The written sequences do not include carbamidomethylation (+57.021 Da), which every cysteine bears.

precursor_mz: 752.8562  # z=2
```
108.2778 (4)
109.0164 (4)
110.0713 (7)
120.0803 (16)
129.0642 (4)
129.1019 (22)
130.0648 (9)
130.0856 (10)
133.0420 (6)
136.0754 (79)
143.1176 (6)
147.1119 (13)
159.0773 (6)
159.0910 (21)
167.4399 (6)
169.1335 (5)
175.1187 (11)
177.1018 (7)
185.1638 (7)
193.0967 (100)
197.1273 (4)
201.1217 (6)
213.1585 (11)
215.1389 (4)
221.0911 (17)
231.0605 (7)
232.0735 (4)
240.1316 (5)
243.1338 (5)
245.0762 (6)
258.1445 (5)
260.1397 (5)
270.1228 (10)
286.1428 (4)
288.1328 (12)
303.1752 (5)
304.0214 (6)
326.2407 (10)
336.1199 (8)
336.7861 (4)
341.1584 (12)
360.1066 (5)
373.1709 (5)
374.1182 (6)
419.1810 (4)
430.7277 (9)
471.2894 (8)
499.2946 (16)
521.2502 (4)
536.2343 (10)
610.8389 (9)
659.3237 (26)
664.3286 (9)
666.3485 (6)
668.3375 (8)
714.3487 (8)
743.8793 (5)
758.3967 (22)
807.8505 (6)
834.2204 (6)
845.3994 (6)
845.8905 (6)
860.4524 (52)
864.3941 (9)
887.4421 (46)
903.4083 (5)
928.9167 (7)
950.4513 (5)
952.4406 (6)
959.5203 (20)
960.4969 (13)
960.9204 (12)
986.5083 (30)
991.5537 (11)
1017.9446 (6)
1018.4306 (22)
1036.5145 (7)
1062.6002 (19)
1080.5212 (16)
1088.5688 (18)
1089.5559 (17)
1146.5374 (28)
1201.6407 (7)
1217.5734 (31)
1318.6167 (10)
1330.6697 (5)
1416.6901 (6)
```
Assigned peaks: {"y1": 175.12, "y3": 303.18, "y5": 499.29, "y6": 659.32, "y7": 758.40, "y8": 887.44, "y9": 986.51, "y10": 1146.54, "y11": 1217.57, "y12": 1318.62, "b2": 288.13, "b2-H2O": 270.12, "b3-H2O": 341.16, "a2": 260.14, "immonium C(cam)": 133.04, "immonium W": 159.09}
Assignment: WTACVEVCPVGAR
ID confidence: 0.99
Modified residues: only the fixed ones
Chemical formula: C64H101N19O19S2
Mass error: +1.1 ppm
Share of listed intensity explained: 27%
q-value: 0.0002
Neutral mass: 1503.698 Da
Order taken from the database: P9-V10, G11-A12

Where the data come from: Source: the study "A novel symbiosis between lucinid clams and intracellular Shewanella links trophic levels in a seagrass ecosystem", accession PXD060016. Sample conditions: organism: Loripes orbiculatus with symbionts (Candidatus Thiodiazotropha taylori, Shewanella sp.); material: gill tissue; setting: intertidal seagrass sediment. Digested with trypsin. Acquisition: HCD on Q Exactive HF.